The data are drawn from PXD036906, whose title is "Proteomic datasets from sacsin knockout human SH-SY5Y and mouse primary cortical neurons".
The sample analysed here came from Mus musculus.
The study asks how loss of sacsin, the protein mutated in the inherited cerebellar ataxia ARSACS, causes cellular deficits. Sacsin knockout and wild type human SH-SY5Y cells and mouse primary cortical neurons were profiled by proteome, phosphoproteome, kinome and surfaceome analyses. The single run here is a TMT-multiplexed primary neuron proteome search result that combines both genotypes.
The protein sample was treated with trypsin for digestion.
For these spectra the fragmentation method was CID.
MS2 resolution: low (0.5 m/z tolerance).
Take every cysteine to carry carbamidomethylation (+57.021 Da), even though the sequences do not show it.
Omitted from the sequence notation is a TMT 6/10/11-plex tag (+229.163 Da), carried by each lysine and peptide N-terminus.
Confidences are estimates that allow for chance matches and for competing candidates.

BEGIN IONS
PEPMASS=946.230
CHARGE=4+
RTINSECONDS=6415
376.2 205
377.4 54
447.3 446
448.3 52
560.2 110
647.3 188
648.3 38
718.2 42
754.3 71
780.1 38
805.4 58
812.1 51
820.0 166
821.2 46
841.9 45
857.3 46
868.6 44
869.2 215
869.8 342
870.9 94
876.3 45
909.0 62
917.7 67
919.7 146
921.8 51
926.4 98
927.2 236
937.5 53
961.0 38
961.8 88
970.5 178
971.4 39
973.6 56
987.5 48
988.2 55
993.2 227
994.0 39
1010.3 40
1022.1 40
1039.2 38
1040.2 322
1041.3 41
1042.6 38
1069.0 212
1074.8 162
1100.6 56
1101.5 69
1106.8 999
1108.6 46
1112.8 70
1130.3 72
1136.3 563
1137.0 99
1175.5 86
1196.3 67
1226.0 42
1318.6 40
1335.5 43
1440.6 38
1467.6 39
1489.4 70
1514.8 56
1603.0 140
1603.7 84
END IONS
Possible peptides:
  HLSNVSSTGS[+79.9663]IDMVDSPQLATLADEVSASLAK [0.50]
  HLSNVSS[+79.9663]TGSIDMVDSPQLATLADEVSASLAK [0.15]
  HLSNVS[+79.9663]STGSIDMVDSPQLATLADEVSASLAK [0.15]
  HLSNVSST[+79.9663]GSIDMVDSPQLATLADEVSASLAK [0.10]
Too few site-determining ions to place the modification firmly.
Source protein: Microtubule-associated protein tau (Mapt, P10637); Residues: 699-730; Taxon: Mus musculus
Interpreted peaks under the best match: {"376.2": "y1", "377.4": "y1 13C", "447.3": "y2", "448.3": "y2 13C", "560.2": "y3", "647.3": "y4", "648.3": "y4 13C", "718.2": "y5", "754.3": "b12 2+", "805.4": "y6", "820.0": "b13 2+", "869.8": "b14 2+", "926.4": "a7", "927.2": "b15 2+", "937.5": "b7-NH3", "961.8": "b16-H2O 2+ or b16-NH3 2+", "970.5": "b16 2+", "1175.5": "b20 2+", "1335.5": "y23 2+", "1603.0": "y30-H3PO4 2+ or b29-H2O 2+"}